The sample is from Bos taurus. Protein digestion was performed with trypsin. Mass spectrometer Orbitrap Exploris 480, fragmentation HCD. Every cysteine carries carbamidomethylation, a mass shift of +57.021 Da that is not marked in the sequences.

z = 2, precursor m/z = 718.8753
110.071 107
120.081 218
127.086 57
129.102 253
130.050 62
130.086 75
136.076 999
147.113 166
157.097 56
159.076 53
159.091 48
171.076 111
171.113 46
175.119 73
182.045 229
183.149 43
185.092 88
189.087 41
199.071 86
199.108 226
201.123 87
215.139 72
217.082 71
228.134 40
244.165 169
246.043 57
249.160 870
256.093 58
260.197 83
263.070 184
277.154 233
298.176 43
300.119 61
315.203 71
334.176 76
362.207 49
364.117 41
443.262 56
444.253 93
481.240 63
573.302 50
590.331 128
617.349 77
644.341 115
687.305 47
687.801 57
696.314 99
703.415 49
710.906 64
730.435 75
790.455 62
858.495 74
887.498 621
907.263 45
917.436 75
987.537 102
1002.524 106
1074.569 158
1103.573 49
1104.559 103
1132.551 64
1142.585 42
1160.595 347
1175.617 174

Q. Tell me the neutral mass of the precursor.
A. The value is 1435.736 Da, the product of (m/z − 1.00728) and 2.

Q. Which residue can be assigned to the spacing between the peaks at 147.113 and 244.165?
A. The peaks are 97.052 apart, matching proline (P) with residue mass 97.053.

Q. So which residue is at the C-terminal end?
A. K, lysine.

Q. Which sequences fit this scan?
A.
* YLGTDPSLFQAPK (confidence 99%)

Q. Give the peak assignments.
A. 147.113 -> y1 +K | 244.165 -> y2 +P | 315.203 -> y3 +A | 443.262 -> y4 +Q | 590.331 -> y5 +F | 703.415 -> y6 +L | 887.498 -> y8 +PS | 444.253 -> y8++ | 1002.524 -> y9 +D | 1103.573 -> y10 +T | 1160.595 -> y11 +G | 277.154 -> b2 +YL | 334.176 -> b3 +G | 129.102 -> y1-H2O | 130.086 -> y1-NH3 | 298.176 -> y3-NH3 | 573.302 -> y5-NH3 | 1142.585 -> y11-H2O | 249.160 -> a2 | 157.097 -> internal PS-CO | 159.076 -> internal GT | 171.113 -> internal LG | 185.092 -> internal PS | 189.087 -> internal TD-CO | 199.071 -> internal TD-H2O | 201.123 -> internal SL | 217.082 -> internal TD | 300.119 -> internal DPS | 644.341 -> internal PSLFQA | 120.081 -> imm F | 136.076 -> imm Y

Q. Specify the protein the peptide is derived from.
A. Bardet-Biedl syndrome 9 (BBS9, A0AAA9S9K9), residues 358 to 370.

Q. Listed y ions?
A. y1, y2, y3, y4, y5, y6, y8, y9, y10 and y11.